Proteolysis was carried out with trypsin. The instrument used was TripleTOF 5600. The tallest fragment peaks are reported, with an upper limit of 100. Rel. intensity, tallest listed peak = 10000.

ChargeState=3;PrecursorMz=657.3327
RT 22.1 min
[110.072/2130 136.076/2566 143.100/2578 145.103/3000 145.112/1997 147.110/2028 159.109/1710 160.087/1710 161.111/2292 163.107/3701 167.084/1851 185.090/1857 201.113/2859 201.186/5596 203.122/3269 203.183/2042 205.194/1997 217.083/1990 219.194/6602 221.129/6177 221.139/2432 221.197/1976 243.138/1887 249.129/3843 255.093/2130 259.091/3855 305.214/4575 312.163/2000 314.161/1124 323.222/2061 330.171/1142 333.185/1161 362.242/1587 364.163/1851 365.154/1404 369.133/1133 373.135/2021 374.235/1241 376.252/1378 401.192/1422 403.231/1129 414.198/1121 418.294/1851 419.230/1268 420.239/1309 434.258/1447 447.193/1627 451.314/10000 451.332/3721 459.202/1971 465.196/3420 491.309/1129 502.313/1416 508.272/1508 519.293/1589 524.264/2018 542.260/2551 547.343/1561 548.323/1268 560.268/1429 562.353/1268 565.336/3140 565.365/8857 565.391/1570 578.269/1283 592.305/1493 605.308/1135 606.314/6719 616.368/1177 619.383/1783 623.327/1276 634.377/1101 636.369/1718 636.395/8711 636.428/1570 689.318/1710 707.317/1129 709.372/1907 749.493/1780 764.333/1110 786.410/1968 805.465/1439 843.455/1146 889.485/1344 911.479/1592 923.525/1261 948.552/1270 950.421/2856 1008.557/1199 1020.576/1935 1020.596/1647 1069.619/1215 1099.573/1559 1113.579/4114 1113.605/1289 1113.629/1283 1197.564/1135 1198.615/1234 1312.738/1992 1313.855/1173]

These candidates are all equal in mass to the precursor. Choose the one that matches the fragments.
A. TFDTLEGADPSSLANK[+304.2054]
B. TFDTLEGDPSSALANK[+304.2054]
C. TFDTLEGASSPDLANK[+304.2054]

A
Number of matched b and y ions: 9 for A, 7 for B and 7 for C.

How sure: very high
Fragment ions:
y1	451.314
y2	565.365
y3	636.395
a2	221.129
intact tag	305.214
b4	465.196
b9	950.421
int(EGAD)	373.135
y3-NH3	619.383
y4	749.493
b6-H2O	689.318
y7	1020.596
b4-H2O	447.193
b5-H2O	560.268
b6	707.317
b7	764.333